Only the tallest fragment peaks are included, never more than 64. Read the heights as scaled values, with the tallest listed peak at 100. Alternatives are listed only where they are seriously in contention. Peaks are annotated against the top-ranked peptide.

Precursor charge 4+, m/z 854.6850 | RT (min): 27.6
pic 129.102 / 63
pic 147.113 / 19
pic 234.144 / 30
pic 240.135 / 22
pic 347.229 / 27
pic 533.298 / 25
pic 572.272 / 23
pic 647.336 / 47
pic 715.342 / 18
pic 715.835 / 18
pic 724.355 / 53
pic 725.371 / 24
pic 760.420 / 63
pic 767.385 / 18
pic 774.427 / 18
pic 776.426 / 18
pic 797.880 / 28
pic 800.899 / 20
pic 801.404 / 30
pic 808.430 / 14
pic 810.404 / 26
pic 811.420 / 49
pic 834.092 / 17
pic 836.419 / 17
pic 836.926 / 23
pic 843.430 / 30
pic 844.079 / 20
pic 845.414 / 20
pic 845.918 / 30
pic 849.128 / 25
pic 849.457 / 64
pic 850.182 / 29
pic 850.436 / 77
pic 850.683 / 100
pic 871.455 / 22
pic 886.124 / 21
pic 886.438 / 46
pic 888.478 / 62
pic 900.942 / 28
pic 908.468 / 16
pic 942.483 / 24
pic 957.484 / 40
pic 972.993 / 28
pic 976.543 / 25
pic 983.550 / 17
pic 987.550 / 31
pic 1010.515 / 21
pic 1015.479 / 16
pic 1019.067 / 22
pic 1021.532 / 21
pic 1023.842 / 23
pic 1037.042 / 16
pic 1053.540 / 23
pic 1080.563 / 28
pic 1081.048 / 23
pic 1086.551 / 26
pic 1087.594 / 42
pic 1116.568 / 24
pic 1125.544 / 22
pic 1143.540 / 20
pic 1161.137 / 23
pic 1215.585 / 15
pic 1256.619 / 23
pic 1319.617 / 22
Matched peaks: 129.102 -> y1-H2O, 147.113 -> y1, 234.144 -> y2, 240.135 -> b3-H2O, 347.229 -> y3, 533.298 -> y5, 572.272 -> b10++, 647.336 -> y6, 760.420 -> y7, 767.385 -> b20+++, 800.899 -> b14++, 801.404 -> b14++ 13C, 808.430 -> y14++, 810.404 -> b21+++, 836.419 -> b15++, 836.926 -> y29++++, 843.430 -> b22+++, 850.182 -> p-H2O++++, 850.436 -> p-NH3++++, 850.683 -> p-NH3++++ 13C, 871.455 -> y8-NH3, 886.438 -> b8, 888.478 -> y8, 900.942 -> b16++, 908.468 -> y16++, 957.484 -> b17++, 972.993 -> y17++, 987.550 -> y9, 1015.479 -> b9, 1021.532 -> b18++, 1023.842 -> b27+++, 1037.042 -> y18++, 1053.540 -> y27+++, 1080.563 -> y19++, 1086.551 -> y28+++, 1125.544 -> b10-H2O, 1143.540 -> b10, 1256.619 -> b11
Match: ASVTQQRDEQLSKEAELKEEEVQLNADLSK
Conf.: 0.99
Molecular formula: C142H239N41O56
Error: -0.2 ppm
Bonds covered: 23 of 29
Source protein: Uncharacterized protein (Amuc_1230, B2URH0)
Location: 78-107
Species: Akkermansia muciniphila
Neutral mass: 3414.711 Da
Residues whose order the peaks leave open: T4-D8, A26-D27

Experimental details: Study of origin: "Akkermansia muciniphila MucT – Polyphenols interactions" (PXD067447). The material is from Akkermansia muciniphila ATCC BAA-835. The sample: strain: MucT (ATCC BAA-835); material: cells; medium: basal medium; treatment: vehicle control; time: 12 h. Cleaved with trypsin. Instrument and fragmentation method: Orbitrap Exploris 480, HCD.